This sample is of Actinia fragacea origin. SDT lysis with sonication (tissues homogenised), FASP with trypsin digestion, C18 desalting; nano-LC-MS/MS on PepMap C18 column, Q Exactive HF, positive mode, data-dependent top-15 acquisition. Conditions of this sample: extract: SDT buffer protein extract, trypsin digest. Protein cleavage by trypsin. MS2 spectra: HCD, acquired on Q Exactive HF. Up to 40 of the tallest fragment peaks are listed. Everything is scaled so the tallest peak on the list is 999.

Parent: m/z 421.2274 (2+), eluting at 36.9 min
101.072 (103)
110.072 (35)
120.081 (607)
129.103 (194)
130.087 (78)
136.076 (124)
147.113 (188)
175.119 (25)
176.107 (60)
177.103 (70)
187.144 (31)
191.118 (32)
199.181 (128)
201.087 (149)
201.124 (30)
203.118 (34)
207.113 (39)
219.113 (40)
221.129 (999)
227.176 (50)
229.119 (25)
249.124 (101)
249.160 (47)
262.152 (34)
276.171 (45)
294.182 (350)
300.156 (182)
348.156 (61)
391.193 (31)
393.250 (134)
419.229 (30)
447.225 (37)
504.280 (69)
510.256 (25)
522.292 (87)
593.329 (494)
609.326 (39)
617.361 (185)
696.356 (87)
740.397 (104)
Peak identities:
147.113,y1 +K
294.182,y2 +F
393.250,y3 +V
522.292,y4 +E
593.329,y5 +A
740.397,y6 +F
249.124,b2 +TF
129.103,y1-H2O
130.087,y1-NH3
276.171,y2-H2O
504.280,y4-H2O
221.129,a2
191.118,internal-FA-CO
201.087,internal-AE
201.124,internal-EV-CO
219.113,internal-FA
229.119,internal-EV
300.156,internal-AEV
348.156,internal-FAE
447.225,internal-FAEV
120.081,F immonium
Top hit: TFAEVFK (99%)
Elemental formula: C41H60N8O11; Calculated monoisotopic mass: 840.4382 Da; Precursor error: +2.5 ppm; From protein: Riboflavin-binding protein-like (LOC116308411, A0A6P8J4S3); Residues: 54-60